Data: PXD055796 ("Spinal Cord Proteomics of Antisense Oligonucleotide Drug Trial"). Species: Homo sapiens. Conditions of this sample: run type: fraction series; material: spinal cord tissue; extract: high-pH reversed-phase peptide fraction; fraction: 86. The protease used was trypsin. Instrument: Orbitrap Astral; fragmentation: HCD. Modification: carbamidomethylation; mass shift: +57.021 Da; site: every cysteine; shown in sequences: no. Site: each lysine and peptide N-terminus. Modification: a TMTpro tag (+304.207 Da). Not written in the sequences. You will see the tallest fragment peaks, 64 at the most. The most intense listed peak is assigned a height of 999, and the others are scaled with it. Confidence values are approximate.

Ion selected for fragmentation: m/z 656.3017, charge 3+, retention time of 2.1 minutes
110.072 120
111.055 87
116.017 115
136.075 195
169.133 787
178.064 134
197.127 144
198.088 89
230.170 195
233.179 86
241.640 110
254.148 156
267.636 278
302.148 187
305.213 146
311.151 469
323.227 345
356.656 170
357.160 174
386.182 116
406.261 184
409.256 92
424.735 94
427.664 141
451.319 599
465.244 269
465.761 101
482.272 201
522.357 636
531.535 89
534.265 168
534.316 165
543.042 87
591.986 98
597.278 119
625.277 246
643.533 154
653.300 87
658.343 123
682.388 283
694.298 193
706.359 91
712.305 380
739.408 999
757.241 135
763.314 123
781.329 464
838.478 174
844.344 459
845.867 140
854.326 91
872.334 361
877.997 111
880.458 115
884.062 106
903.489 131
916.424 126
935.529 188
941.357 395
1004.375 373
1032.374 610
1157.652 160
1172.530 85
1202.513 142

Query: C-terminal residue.
Residue: lysine (K).

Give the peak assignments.
y1 451.319
y2 522.357
y3 682.388
y4 739.408
y5 838.478
y6 935.529
b1 465.244
b2 625.277
b3 712.305
b4 872.334
b5 1032.374
b3-18 694.298
b4-18 854.326
a2 597.278
a4 844.344
a5 1004.375
int. PVG 254.148
int. CPV 357.160
tag ion 305.213

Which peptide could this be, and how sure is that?
CCSCCPVGCAK
Confidence in the match: 99%

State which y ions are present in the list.
y1, y2, y3, y4, y5 and y6.

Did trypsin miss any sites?
Missed sites: 0.

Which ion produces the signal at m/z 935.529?
Peak m/z 935.529 -> y6: the last 6 residues (PVGCAK), charge 1+.

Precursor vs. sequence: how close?
theoretical_mz=656.3022; error=-0.8 ppm.